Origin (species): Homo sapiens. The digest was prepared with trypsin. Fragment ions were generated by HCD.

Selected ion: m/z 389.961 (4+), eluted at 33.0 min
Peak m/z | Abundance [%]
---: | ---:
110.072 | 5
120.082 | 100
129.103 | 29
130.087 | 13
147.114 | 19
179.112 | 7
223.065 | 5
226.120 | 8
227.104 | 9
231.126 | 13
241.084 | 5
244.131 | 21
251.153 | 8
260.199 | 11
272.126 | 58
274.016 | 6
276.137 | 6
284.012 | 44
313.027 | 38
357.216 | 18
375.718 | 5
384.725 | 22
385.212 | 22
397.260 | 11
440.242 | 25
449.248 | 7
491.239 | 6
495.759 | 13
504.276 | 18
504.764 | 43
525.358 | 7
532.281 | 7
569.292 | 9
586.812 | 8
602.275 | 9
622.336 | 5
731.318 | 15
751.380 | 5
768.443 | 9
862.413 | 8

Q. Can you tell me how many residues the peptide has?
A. Length: 14 residues.

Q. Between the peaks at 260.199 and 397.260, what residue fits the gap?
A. gap=137.061; residue=histidine (H); residue mass=137.059

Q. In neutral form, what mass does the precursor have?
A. 1555.815 Da; that is (m/z − 1.00728) times 4.

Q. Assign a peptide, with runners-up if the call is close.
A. N(deam)GVIFQEGGEKHLK
Chance of being right: 99%

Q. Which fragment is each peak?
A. 120.08 (imm(F)); 272.13 (b(3)); 504.76 (y(9)-NH3^2); 129.10 (y(1)-H2O); 440.24 (y(8)-H2O^2); 385.21 (b(4)); 384.73 (y(7)^2); 244.13 (a(3)); 147.11 (y(1)); 504.28 (y(9)-H2O^2); 357.22 (a(4)); 130.09 (y(1)-NH3); 397.26 (y(3)); 260.20 (y(2)); 768.44 (y(7)); 251.15 (int HL); 586.81 (y(10)^2); 532.28 (b(5)); 449.25 (y(8)^2); 525.36 (y(4)); 276.14 (int FQ); 375.72 (y(7)-H2O^2); 110.07 (imm(H))

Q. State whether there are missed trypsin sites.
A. Missed sites: 1, after K11.

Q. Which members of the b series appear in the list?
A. b3, b4 and b5.

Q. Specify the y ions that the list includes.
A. y1, y2, y3, y4, y7, y8 and y10.